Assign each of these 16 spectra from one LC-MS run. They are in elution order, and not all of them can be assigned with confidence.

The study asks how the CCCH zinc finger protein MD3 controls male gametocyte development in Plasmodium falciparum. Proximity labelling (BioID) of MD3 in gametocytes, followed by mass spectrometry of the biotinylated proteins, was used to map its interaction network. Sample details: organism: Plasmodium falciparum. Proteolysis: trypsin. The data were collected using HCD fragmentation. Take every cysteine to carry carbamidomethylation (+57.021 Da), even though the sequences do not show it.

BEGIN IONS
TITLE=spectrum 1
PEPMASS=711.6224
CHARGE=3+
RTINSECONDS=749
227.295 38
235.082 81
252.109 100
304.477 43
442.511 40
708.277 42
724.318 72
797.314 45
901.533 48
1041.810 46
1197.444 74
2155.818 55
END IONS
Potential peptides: {"NHEESNANM(+15.99)NNHNSFNDK as its M+1 isotope": "50%", "NHEESNANMNNH(+15.99)NSFNDK as its M+1 isotope": "10%", "anything else": "40%"}
Matched peaks, taking the likeliest candidate: 724.318 -> y6; 252.109 -> b2 +NH; 235.082 -> b2-NH3

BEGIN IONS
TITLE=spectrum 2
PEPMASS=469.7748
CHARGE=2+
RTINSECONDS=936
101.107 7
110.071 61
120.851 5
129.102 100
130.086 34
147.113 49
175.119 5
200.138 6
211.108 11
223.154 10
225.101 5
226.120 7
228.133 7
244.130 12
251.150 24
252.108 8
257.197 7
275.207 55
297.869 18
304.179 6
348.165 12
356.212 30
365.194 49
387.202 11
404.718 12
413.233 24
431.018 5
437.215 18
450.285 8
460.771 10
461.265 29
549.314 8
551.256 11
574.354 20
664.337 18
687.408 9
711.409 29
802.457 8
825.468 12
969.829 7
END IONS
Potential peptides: {"INHLADKK": "99%"}
Mods: none
Molecular formula: C41H71N13O12
Explained intensity: 86%
Cleavages seen: 7 of 7
Matched peaks: 147.113 -> y1 +K; 275.207 -> y2 +K; 461.265 -> y4 +AD; 574.354 -> y5 +L; 711.409 -> y6 +H; 356.212 -> y6^2; 825.468 -> y7 +N; 413.233 -> y7^2; 228.133 -> b2 +IN; 365.194 -> b3 +H; 549.314 -> b5 +LA; 664.337 -> b6 +D; 129.102 -> y1-H2O; 130.086 -> y1-NH3; 257.197 -> y2-H2O; 404.718 -> y7-NH3^2; 211.108 -> b2-NH3; 348.165 -> b3-NH3; 200.138 -> a2; 460.771 -> precursor-H2O^2; 223.154 -> internal HL-CO; 244.130 -> internal DK; 251.150 -> internal HL; 252.108 -> internal NH; 437.215 -> internal HLAD; 101.107 -> immonium K; 110.071 -> immonium H

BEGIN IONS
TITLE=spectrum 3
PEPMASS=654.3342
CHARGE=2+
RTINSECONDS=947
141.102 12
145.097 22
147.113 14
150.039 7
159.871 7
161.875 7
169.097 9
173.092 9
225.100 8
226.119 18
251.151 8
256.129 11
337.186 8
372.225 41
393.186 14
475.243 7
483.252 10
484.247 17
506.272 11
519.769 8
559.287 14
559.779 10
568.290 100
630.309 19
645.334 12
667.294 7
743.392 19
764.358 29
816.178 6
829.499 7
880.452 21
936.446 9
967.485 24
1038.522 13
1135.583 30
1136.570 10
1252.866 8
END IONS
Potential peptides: {"ATPASHIEEPQK": "99%"}
Mods: none
Molecular formula: C56H90N16O20
Explained intensity: 83%
Cleavages seen: 8 of 11
Matched peaks: 147.113 -> y1 +K; 372.225 -> y3 +PQ; 630.309 -> y5 +EE; 743.392 -> y6 +I; 880.452 -> y7 +H; 967.485 -> y8 +S; 484.247 -> y8^2; 1038.522 -> y9 +A; 519.769 -> y9^2; 1135.583 -> y10 +P; 568.290 -> y10^2; 173.092 -> b2 +AT; 936.446 -> b9; 483.252 -> y4-H2O; 475.243 -> y8-H2O^2; 559.287 -> y10-H2O^2; 559.779 -> y10-NH3^2; 145.097 -> a2; 645.334 -> precursor-H2O^2; 141.102 -> internal PA-CO; 169.097 -> internal PA; 225.100 -> internal SH; 226.119 -> internal PQ; 251.151 -> internal HI; 256.129 -> internal PAS; 393.186 -> internal PASH; 506.272 -> internal PASHI

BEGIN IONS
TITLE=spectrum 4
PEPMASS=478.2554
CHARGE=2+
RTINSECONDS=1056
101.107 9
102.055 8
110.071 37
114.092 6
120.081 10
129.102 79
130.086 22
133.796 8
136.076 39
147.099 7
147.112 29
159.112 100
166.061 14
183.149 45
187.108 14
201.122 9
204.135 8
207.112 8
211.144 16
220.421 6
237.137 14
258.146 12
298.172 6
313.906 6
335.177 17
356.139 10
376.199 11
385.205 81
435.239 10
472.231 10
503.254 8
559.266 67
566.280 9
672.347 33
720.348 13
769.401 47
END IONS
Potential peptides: {"SVPISHMGK": "99%"}
Mods: none
Molecular formula: C41H70N12O12S
Explained intensity: 78%
Cleavages seen: 7 of 8
Matched peaks: 147.112 -> y1 +K; 204.135 -> y2 +G; 335.177 -> y3 +M; 472.231 -> y4 +H; 559.266 -> y5 +S; 672.347 -> y6 +I; 769.401 -> y7 +P; 385.205 -> y7^2; 187.108 -> b2 +SV; 129.102 -> y1-H2O; 130.086 -> y1-NH3; 376.199 -> y7-H2O^2; 159.112 -> a2; 183.149 -> internal PI-CO; 201.122 -> internal IS; 211.144 -> internal PI; 356.139 -> internal SHM; 101.107 -> immonium K; 110.071 -> immonium H

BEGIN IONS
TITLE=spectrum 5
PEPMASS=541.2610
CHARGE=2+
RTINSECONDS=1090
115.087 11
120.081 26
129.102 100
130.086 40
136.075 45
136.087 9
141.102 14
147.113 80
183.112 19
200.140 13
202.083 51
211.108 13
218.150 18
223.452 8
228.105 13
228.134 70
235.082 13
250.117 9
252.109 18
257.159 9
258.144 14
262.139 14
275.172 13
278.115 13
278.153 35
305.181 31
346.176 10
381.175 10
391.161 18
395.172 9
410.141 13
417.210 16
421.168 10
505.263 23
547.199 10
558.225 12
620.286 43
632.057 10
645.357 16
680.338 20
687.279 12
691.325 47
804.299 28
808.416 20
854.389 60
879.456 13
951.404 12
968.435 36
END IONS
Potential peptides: {"INYADAESAK": "99%"}
Mods: none
Molecular formula: C46H72N12O18
Explained intensity: 57%
Cleavages seen: 8 of 9
Matched peaks: 147.113 -> y1 +K; 218.150 -> y2 +A; 305.181 -> y3 +S; 505.263 -> y5 +AE; 620.286 -> y6 +D; 691.325 -> y7 +A; 854.389 -> y8 +Y; 968.435 -> y9 +N; 228.134 -> b2 +IN; 129.102 -> y1-H2O; 130.086 -> y1-NH3; 951.404 -> y9-NH3; 211.108 -> b2-NH3; 200.140 -> a2; 250.117 -> internal NY-CO; 278.115 -> internal NY; 136.075 -> immonium Y

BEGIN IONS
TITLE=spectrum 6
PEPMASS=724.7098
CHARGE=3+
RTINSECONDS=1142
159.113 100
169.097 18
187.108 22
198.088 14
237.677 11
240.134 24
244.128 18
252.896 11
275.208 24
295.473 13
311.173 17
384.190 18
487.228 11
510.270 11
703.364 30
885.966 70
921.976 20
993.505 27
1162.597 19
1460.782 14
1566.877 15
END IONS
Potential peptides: {"SVGSAPAAAAQVTTEKPSEDKK": "90%"}
Mods: none
Molecular formula: C91H154N26O35
Explained intensity: 78%
Cleavages seen: 6 of 21
Matched peaks: 275.208 -> y2 +KK; 703.364 -> y6; 1162.597 -> y10; 885.966 -> y17^2; 993.505 -> y20^2 +GSA; 187.108 -> b2 +SV; 244.128 -> b3 +G; 169.097 -> b2-H2O; 384.190 -> b5-H2O; 159.113 -> a2; 240.134 -> internal APA; 311.173 -> internal APAA; 510.270 -> internal PAAAAQ

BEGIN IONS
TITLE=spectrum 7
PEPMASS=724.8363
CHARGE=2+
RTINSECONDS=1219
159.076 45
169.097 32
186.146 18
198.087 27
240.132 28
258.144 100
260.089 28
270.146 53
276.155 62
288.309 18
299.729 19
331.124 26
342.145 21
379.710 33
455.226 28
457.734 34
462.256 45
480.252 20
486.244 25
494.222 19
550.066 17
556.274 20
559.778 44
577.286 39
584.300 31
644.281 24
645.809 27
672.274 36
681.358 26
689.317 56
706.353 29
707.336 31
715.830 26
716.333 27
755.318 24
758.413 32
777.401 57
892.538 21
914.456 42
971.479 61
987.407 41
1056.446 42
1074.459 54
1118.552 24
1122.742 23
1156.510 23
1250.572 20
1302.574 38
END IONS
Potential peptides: {"ASGDFGHTVDSVEK": "99%"}
Mods: none
Molecular formula: C61H93N17O24
Explained intensity: 66%
Cleavages seen: 11 of 13
Matched peaks: 276.155 -> y2 +EK; 462.256 -> y4 +SV; 577.286 -> y5 +D; 777.401 -> y7 +TV; 914.456 -> y8 +H; 457.734 -> y8^2; 971.479 -> y9 +G; 486.244 -> y9^2; 1118.552 -> y10 +F; 559.778 -> y10^2; 645.809 -> y12^2 +GD; 689.317 -> y13^2 +S; 159.076 -> b2 +AS; 331.124 -> b4 +GD; 672.274 -> b7 +FGH; 987.407 -> b10 +TVD; 494.222 -> b10^2; 1074.459 -> b11 +S; 1302.574 -> b13 +VE; 258.144 -> y2-H2O; 198.087 -> b3-H2O; 755.318 -> b8-H2O; 1056.446 -> b11-H2O; 644.281 -> a7; 715.830 -> precursor-H2O^2; 716.333 -> precursor-NH3^2; 260.089 -> internal SGD

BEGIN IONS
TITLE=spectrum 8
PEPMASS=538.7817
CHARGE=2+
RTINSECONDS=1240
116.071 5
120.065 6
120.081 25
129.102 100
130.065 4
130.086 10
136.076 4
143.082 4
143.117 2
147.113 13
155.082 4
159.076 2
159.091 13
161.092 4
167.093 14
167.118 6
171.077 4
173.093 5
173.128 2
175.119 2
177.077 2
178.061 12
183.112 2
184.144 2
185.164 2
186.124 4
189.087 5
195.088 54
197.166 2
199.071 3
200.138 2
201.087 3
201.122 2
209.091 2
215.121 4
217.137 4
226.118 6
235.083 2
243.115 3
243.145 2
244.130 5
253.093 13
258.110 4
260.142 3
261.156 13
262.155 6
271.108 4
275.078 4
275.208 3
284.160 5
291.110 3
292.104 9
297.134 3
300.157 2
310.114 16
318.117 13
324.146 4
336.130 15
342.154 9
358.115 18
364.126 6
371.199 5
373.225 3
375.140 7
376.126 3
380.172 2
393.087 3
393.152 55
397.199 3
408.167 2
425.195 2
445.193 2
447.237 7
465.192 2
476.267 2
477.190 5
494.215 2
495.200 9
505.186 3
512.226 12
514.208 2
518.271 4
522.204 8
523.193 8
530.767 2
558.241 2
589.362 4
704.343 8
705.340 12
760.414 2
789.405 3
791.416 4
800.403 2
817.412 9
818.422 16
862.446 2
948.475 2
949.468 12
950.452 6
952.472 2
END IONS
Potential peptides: {"KMIGEAWNK": "90%"}
Mods: none
Molecular formula: C48H77N13O13S
Explained intensity: 26%
Cleavages seen: 7 of 8
Matched peaks: 147.113 -> y1 +K; 261.156 -> y2 +N; 447.237 -> y3 +W; 518.271 -> y4 +A; 704.343 -> y6 +GE; 817.412 -> y7 +I; 948.475 -> y8 +M; 260.142 -> b2 +KM; 373.225 -> b3 +I; 129.102 -> y1-H2O; 130.086 -> y1-NH3; 243.145 -> y2-H2O; 244.130 -> y2-NH3; 800.403 -> y7-NH3; 243.115 -> b2-NH3; 159.091 -> immonium W

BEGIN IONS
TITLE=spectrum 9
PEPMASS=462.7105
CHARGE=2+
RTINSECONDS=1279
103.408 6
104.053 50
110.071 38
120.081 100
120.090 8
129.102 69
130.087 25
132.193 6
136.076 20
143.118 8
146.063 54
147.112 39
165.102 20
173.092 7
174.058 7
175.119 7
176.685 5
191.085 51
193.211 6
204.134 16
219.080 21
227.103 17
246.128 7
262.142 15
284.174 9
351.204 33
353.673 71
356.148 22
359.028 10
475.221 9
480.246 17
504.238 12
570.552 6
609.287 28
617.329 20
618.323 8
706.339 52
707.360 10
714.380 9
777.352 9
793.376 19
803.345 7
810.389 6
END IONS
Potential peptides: {"MSPEEFGK": "99%"}
Mods: none
Molecular formula: C40H61N9O14S
Explained intensity: 66%
Cleavages seen: 7 of 7
Matched peaks: 147.112 -> y1 +K; 204.134 -> y2 +G; 351.204 -> y3 +F; 480.246 -> y4 +E; 609.287 -> y5 +E; 706.339 -> y6 +P; 353.673 -> y6^2; 793.376 -> y7 +S; 219.080 -> b2 +MS; 129.102 -> y1-H2O; 130.087 -> y1-NH3; 191.085 -> a2; 227.103 -> internal PE; 356.148 -> internal PEE; 104.053 -> immonium M; 120.081 -> immonium F

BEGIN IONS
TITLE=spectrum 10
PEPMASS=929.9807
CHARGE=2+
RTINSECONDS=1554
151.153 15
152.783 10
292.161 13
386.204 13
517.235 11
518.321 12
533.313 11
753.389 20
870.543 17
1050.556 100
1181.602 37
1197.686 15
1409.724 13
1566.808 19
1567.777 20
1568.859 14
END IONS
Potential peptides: {"YKGTNLMPSIGYGSNKK as its M+1 isotope": "90%"}
Mods: none
Molecular formula: C82H132N22O25S
Explained intensity: 63%
Cleavages seen: 5 of 16
Matched peaks: 533.313 -> y5; 753.389 -> y7 +GY; 1050.556 -> y10 +PSI; 1181.602 -> y11 +M; 1566.808 -> y15; 292.161 -> b2 +YK; 386.204 -> internal GTNL

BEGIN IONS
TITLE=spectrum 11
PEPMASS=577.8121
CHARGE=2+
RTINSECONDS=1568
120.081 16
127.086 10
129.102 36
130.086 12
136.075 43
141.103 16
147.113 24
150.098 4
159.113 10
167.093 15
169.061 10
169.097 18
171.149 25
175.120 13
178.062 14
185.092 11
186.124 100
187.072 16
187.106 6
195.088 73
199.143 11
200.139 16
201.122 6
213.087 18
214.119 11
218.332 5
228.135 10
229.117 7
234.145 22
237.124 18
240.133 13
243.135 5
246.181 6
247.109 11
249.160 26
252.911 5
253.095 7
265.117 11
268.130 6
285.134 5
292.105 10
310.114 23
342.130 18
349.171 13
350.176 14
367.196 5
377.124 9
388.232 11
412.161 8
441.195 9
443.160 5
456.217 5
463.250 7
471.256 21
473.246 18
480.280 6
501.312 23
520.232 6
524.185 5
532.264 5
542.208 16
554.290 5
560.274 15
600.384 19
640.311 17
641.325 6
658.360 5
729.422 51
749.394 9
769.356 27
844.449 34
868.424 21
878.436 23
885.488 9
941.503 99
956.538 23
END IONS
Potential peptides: {"NVPDEVLVNR": "99%"}
Mods: none
Molecular formula: C49H83N15O17
Explained intensity: 32%
Cleavages seen: 7 of 9
Matched peaks: 175.120 -> y1 +R; 388.232 -> y3 +VN; 501.312 -> y4 +L; 600.384 -> y5 +V; 729.422 -> y6 +E; 844.449 -> y7 +D; 941.503 -> y8 +P; 471.256 -> y8^2; 214.119 -> b2 +NV; 749.394 -> b7-H2O; 186.124 -> a2; 342.130 -> internal PDE; 441.195 -> internal VPDE

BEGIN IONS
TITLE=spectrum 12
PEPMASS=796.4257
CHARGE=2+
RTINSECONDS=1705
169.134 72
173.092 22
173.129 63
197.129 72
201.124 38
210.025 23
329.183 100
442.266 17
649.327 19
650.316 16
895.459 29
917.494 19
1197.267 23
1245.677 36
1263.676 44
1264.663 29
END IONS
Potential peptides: {"SLQLTNTHPVATPVN": "75%", "anything else": "25%"}
Matched peaks: 201.124 -> b2 +SL; 329.183 -> b3 +Q; 442.266 -> b4 +L; 895.459 -> b8; 1263.676 -> b12; 917.494 -> y9-H2O; 1245.677 -> b12-H2O; 173.129 -> a2; 169.134 -> internal PV-CO; 173.092 -> internal AT; 197.129 -> internal PV

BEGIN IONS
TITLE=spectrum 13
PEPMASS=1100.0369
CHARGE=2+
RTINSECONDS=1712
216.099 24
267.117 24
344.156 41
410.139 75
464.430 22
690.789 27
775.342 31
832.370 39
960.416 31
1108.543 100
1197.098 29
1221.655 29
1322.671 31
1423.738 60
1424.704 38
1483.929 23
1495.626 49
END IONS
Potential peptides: {"TNQMSNVTTIGTSNLAESTTK as its M+1 isotope": "90%"}
Mods: none
Molecular formula: C88H152N26O37S
Explained intensity: 52%
Cleavages seen: 6 of 20
Matched peaks: 1108.543 -> y11; 1221.655 -> y12 +I; 1322.671 -> y13 +T; 1423.738 -> y14 +T; 216.099 -> b2 +TN; 344.156 -> b3 +Q; 775.342 -> b7; 960.416 -> b9-NH3

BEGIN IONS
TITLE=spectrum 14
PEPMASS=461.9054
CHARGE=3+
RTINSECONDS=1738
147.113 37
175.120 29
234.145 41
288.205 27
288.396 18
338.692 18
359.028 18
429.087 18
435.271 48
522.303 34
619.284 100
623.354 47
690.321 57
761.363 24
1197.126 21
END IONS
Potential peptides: {"FREADAATSFLR": "99%"}
Mods: none
Molecular formula: C61H94N18O19
Explained intensity: 72%
Cleavages seen: 7 of 11
Matched peaks: 175.120 -> y1 +R; 288.205 -> y2 +L; 435.271 -> y3 +F; 522.303 -> y4 +S; 623.354 -> y5 +T; 619.284 -> b5; 690.321 -> b6 +A; 761.363 -> b7 +A; 338.692 -> y6-H2O^2

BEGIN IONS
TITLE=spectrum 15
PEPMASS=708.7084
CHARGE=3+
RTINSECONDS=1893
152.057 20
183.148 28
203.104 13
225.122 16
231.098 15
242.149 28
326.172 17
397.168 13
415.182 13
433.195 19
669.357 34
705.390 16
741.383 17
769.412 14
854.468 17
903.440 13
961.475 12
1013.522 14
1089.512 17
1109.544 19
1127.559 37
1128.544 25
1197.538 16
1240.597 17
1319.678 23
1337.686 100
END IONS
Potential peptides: {"LQTTTEIPIDGTIYDTSKK": "90%"}
Mods: none
Molecular formula: C93H154N22O34
Explained intensity: 64%
Cleavages seen: 5 of 18
Matched peaks: 741.383 -> y6; 854.468 -> y7 +I; 1127.559 -> y10 +DGT; 1337.686 -> y12 +PI; 669.357 -> y12^2; 242.149 -> b2 +LQ; 1109.544 -> y10-H2O; 1319.678 -> y12-H2O; 225.122 -> b2-NH3; 326.172 -> b3-NH3; 769.412 -> b7-H2O; 203.104 -> internal TT; 231.098 -> internal TE; 433.195 -> internal TTTE

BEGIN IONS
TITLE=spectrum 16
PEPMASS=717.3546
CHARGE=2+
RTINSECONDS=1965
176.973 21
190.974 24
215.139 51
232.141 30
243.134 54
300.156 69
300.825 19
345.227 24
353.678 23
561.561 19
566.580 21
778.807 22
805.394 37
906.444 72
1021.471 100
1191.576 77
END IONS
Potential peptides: {"LEGLDTGW(+31.99)NALGR": "85%", "anything else": "15%"}
Mods: dioxidation on W8
Molecular formula: C61H96N18O22
Explained intensity: 77%
Cleavages seen: 7 of 12
Matched peaks: 232.141 -> y2 +GR; 345.227 -> y3 +L; 805.394 -> y7; 906.444 -> y8 +T; 1021.471 -> y9 +D; 1191.576 -> y11 +GL; 243.134 -> b2 +LE; 300.156 -> b3 +G; 215.139 -> a2